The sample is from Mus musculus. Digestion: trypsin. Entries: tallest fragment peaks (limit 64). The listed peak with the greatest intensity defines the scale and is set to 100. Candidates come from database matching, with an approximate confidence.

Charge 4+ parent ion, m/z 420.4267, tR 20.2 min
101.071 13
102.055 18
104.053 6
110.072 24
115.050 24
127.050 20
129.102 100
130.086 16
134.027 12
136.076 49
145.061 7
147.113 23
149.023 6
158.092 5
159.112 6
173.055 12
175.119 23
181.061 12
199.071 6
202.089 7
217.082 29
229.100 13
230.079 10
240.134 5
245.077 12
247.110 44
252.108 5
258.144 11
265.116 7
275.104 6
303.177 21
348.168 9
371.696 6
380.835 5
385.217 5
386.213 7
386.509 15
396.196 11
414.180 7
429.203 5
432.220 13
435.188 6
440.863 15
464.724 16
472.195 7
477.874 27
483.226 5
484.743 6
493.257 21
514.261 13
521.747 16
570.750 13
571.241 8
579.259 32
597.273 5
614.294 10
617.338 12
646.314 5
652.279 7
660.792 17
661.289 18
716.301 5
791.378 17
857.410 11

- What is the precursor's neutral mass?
  The m/z less the proton mass (1.00728), all multiplied by 4, is 1677.678 Da.

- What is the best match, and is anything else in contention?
  GGDEYDNHC[Propionamide]GKEQR - 90%

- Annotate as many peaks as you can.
  101.071 imm. Q, 102.055 imm. E, 110.072 imm. H, 115.050 b2, 136.076 imm. Y, 158.092 y1-NH3, 175.119 y1, 230.079 b3, 303.177 y2, 348.168 y8+++, 386.509 y9+++, 396.196 y6++, 432.220 y3, 440.863 y10+++, 464.724 y7++, 521.747 y8++, 570.750 y9-NH3++, 579.259 y9++, 617.338 y5, 652.279 y10-NH3++, 660.792 y10++, 661.289 y10++ 13C, 716.301 y11-H2O++, 791.378 y6

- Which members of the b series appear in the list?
  b2 and b3.